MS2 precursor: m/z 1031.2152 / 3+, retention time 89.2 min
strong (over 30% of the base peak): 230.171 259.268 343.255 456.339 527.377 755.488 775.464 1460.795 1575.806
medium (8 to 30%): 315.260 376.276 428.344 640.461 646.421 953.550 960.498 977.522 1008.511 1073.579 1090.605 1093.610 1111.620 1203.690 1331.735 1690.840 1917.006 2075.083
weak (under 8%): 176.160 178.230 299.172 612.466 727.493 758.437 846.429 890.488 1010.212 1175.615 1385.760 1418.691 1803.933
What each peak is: 376.276 y1 | 646.421 y3 | 775.464 y4 | 890.488 y5 | 977.522 y6 | 1090.605 y7 | 1203.690 y8 | 1460.795 y10 | 1575.806 y11 | 1690.840 y12 | 1803.933 y13 | 1917.006 y14 | 2075.083 y16 | 343.255 b1 | 456.339 b2 | 527.377 b3 | 640.461 b4 | 755.488 b5 | 1175.615 b9 | 758.437 y4-NH3 | 960.498 y6-NH3 | 1073.579 y7-NH3 | 953.550 b7-CH4SO | 1111.620 b9-CH4SO | 315.260 a1 | 428.344 a2 | 612.466 a4 | 727.493 a5 | 230.171 tag ion
Proposed sequence: (tmt)-LIAIDM(ox)DGTLLN(deam)DEQLISDENRK(tmt) 0.98
Modified residues: a TMT 6/10/11-plex tag on the N-terminus, oxidation on M6, deamidation on N12 and a TMT 6/10/11-plex tag on K23
Formula: C126[13C]8H225N31[15N]2O47S
Monoisotopic mass: 3090.6160 Da
Error: +2.5 ppm
Share of listed intensity explained: 78%
Bonds covered: 18 of 22
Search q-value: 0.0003
Organism: Bacillus subtilis
Residues the ladder does not order: M6-D7, G8-T9, E14-Q15, N21-R22

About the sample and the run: Sample species: Bacillus subtilis PY79. Proteins were digested with trypsin. Acquired on Orbitrap Fusion.